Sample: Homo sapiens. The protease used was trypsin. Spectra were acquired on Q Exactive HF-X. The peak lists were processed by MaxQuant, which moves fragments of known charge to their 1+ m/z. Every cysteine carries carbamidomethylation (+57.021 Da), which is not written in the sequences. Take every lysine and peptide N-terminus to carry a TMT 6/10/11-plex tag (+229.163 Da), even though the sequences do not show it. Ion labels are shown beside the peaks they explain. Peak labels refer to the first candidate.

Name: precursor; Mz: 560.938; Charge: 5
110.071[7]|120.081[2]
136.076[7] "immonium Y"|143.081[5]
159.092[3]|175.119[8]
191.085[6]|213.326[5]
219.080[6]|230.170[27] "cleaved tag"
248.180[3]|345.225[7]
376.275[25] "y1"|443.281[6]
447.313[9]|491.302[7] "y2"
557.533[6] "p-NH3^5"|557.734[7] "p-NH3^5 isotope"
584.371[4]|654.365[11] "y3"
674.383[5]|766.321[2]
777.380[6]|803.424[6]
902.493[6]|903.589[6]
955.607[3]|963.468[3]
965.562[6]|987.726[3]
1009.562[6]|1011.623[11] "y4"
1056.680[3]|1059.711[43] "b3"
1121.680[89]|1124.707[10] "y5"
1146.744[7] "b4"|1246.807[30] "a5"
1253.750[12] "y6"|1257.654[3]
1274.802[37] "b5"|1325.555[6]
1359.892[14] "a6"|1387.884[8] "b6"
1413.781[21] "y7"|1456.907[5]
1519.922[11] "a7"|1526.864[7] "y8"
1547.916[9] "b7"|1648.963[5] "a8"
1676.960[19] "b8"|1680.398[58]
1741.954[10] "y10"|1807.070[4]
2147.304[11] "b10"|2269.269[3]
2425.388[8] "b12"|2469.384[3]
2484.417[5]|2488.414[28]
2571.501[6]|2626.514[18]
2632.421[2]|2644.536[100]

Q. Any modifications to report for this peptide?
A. Nope.

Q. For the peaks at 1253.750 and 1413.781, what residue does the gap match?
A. The distance between the peaks is 160.031, which fits the residue mass of cysteine (C) with carbamidomethylation, 160.031.

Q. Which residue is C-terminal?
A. Lysine (K).

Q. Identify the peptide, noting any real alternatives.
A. KKDSQICELKYDK, 99%

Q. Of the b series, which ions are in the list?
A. b3, b4, b5, b6, b7, b8, b10 and b12.

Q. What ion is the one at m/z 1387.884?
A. m/z 1387.884 is assigned as b6, that is, the first 6 residues (KKDSQI), charge 1+.